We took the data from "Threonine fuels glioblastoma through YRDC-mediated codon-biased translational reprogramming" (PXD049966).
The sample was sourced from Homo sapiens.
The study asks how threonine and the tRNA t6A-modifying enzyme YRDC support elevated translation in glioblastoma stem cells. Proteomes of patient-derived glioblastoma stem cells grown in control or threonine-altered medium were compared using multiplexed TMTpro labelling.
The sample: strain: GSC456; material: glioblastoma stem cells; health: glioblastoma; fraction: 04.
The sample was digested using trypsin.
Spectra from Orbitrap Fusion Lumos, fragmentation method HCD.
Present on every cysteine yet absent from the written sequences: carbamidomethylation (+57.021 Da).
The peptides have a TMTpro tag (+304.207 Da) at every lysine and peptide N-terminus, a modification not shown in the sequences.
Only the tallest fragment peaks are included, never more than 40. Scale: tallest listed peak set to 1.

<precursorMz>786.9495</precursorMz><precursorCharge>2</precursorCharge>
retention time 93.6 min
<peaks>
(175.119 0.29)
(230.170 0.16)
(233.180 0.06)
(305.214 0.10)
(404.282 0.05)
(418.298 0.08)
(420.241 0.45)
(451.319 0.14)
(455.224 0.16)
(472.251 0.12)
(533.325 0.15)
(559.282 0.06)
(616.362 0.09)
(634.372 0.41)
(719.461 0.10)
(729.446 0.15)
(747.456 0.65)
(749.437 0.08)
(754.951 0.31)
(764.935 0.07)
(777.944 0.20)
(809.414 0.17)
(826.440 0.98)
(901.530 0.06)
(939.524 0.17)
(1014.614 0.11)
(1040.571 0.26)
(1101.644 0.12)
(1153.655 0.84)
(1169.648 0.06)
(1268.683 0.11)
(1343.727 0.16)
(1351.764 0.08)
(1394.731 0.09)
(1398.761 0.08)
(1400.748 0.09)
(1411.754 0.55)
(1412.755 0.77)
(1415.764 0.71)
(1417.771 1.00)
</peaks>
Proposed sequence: DLTIPGLSPAER (99%)
Chemical formula: C63[13C]7H118N16[15N]2O22; Explained intensity: 55%; Bonds covered: 8 of 11; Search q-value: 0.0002
Annotation: 826.440 = y(8) | 1153.655 = y(11) | 747.456 = b(4) | 420.241 = b(1) | 634.372 = b(3) | 175.119 = y(1) | 1040.571 = y(10) | 777.944 = precursor-H2O(2+) | 809.414 = y(8)-NH3 | 939.524 = y(9) | 455.224 = y(4)-NH3 | 533.325 = b(2) | 729.446 = b(4)-H2O | 472.251 = y(4) | 1101.644 = b(8) | 1014.614 = b(7) | 305.214 = cleaved tag | 719.461 = a(4) | 616.362 = b(3)-H2O | 559.282 = y(5) | 901.530 = b(6)